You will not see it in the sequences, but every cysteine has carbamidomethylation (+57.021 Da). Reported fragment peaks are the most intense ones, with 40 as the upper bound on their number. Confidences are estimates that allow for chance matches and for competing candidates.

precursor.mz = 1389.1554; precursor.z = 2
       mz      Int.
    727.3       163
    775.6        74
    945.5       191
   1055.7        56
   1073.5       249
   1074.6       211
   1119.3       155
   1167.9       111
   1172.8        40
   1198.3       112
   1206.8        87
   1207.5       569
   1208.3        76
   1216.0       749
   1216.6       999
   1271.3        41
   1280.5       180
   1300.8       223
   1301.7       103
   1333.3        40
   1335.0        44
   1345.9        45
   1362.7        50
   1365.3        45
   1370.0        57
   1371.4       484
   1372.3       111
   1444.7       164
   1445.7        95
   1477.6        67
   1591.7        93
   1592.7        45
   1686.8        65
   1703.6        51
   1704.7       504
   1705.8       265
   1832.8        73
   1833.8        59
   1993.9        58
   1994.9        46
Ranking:
1. SMKPPGGESSDLFGSPEEGISSSKPNR - 99%
PTMs: none | Matched intensity: 62% | Bonds covered: 13 of 26 | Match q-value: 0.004 | Organism: Mus musculus | Observed mass: 2776.296 Da | Residues the ladder does not order: G6-E8, S9-D11, G14-S15, P16-E17, G19-I20, S21-R27
Interpreted peaks: y7 (775.6); y9 (945.5); b11 (1073.5); y22^2 (1119.3); y23^2 (1167.9); y24-18^2 (1207.5); y24^2 (1216.0); y25-18^2 (1271.3); y25^2 (1280.5); y12 (1300.8); y12+i (1301.7); y26^2 (1345.9); a14 (1362.7); y14 (1444.7); y14+i (1445.7); b15 (1477.6); y15 (1591.7); y15+i (1592.7); b17 (1703.6); y16 (1704.7); y16+i (1705.8); b18 (1832.8); b18+i (1833.8); y19 (1993.9); y19+i (1994.9)

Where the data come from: Source species: Mus musculus. Experimental condition: strain: TtT/GF; material: cultured cells; silac mix: vehicle (light) and SB431542 TGFβ receptor I inhibitor (heavy); fraction: fraction 6. Enzyme: trypsin. MS/MS acquired on LTQ Orbitrap. The fragment scans are low resolution (about ±0.5 m/z).